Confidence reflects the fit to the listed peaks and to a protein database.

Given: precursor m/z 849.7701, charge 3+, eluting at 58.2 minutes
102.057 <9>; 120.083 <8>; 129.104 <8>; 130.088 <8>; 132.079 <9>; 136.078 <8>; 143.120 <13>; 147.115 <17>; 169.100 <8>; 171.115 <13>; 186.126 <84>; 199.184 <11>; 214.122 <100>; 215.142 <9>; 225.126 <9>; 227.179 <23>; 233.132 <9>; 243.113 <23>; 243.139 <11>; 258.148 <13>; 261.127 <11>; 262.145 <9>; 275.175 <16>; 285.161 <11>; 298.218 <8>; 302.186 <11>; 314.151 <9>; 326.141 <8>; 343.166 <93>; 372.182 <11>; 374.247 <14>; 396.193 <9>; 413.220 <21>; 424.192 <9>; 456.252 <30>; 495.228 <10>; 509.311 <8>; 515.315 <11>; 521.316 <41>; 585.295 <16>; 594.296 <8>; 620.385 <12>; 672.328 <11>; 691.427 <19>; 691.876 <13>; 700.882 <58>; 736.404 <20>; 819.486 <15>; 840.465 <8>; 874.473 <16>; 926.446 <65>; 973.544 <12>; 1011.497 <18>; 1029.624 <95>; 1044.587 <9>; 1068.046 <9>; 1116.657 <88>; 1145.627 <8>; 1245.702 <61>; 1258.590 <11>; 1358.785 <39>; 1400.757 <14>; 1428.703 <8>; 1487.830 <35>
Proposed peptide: VANQIGIPYYAVNFEKEYWDK, fairly high
Modified residues: none
Precursor error: +15.8 ppm
Matched intensity: 17%
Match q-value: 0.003
Protein: tRNA-specific 2-thiouridylase MnmA (mnmA, A0A1D2KJ03)
Organism: Brochothrix thermosphacta
Precursor neutral mass: 2546.288 Da
Order not shown by the fragments: V1-A2, G6-I7, P8-Y10, A11-V12, N13-W19
Labelled peaks:
926.45,y14++
413.22,b4
1011.50,y16++
147.12,y1
171.12,b2
143.12,a2
1258.59,y9
285.16,b3
396.19,b4-NH3
1068.05,y17++
102.06,imm E
262.15,y2
120.08,imm F
1428.70,y11
130.09,y1-NH3
136.08,imm Y
129.10,y1-H2O

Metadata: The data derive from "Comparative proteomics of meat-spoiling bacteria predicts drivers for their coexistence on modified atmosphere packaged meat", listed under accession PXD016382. The digest was prepared with trypsin. Fragment spectra were generated by HCD and measured on Q Exactive HF-X.